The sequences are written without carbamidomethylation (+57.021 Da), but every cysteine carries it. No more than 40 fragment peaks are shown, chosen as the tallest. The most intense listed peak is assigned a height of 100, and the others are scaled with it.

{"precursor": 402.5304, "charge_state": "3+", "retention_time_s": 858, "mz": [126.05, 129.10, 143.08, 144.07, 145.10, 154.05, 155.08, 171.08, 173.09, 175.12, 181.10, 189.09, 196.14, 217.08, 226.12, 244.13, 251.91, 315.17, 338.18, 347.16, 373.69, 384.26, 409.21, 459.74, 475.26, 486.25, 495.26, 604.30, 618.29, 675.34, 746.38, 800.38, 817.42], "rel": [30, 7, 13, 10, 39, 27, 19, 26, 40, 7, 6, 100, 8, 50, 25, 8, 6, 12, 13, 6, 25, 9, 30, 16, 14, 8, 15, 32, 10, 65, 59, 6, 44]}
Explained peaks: 129.10 -> y1-H2O | 143.08 -> internal AA | 145.10 -> internal AT-CO | 155.08 -> internal AT-H2O | 173.09 -> internal AT | 189.09 -> a2 | 217.08 -> b2 | 226.12 -> internal ATA-H2O | 244.13 -> internal ATA | 315.17 -> internal ATAA | 338.18 -> y6++ | 373.69 -> y7++ | 409.21 -> y8++ | 459.74 -> y9++ | 475.26 -> y4 | 486.25 -> y10-H2O++ | 495.26 -> y10++ | 604.30 -> y5 | 675.34 -> y6 | 746.38 -> y7 | 800.38 -> y8-NH3 | 817.42 -> y8
Likeliest peptide: SEATAAAEDRGK (near certain, 99%)
Mods: none
Molecular formula: C47H80N16O21
Monoisotopic mass: 1204.5684 Da
Mass error: +0.8 ppm
Bonds covered: 7 of 11
Precursor neutral mass: 1204.569 Da
Residues the ladder does not order: S1-E2, D9-K12

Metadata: The study covers Ramazzottius varieornatus and Hypsibius exemplaris. The peptides result from digestion with trypsin. These are HCD spectra acquired on Orbitrap Exploris 480.